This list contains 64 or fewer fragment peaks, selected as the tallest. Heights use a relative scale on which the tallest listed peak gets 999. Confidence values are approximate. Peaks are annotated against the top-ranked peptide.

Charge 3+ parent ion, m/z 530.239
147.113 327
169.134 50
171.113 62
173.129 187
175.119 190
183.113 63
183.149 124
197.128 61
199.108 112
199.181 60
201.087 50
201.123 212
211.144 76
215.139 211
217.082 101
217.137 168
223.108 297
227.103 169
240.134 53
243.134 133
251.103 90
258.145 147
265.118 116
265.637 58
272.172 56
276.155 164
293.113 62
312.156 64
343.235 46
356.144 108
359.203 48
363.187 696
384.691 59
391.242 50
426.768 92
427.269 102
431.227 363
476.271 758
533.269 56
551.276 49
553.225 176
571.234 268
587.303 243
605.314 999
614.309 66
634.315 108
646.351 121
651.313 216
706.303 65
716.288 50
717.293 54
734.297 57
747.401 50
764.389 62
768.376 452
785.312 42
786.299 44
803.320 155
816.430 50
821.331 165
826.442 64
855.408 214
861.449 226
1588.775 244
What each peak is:
147.11: y1
276.16: y2
363.19: y3
476.27: y4
605.31: y5
768.38: y6
384.69: y6^2
855.41: y7
199.11: b2
571.23: b6
734.30: b7
821.33: b8
258.15: y2-18
587.30: y5-18
553.23: b6-18
716.29: b7-18
803.32: b8-18
171.11: a2
706.30: a7
173.13: internal IS-28
183.11: internal IS-18
201.12: internal IS
215.14: internal EI-28
217.08: internal SE
223.11: internal YS-28
227.10: internal PE
243.13: internal EI
251.10: internal YS
265.12: internal YE-28
293.11: internal YE
356.14: internal PEE
Top hit: TPEEGGYSYEISEK
ID confidence: almost certain, 99%
Runners-up: none in contention
Elemental formula: C69H101N15O28
Matched intensity: 69%
Bond coverage: 9 of 13
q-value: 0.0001
From protein: Microtubule-associated protein 1B (Map1b, P14873)
Position in protein: 1945-1958
Taxon: Mus musculus
Neutral mass: 1587.695 Da

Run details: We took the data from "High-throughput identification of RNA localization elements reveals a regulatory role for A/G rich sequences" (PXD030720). The sample was obtained from Mus musculus. Sample conditions: material: RNA pull-down eluate from differentiated neuronal cell lysate; extract: desthiobiotinylated RNA affinity purification. The digestion used trypsin. These spectra were measured on Q Exactive HF. The software merged each recognised isotope cluster into one peak at charge 1.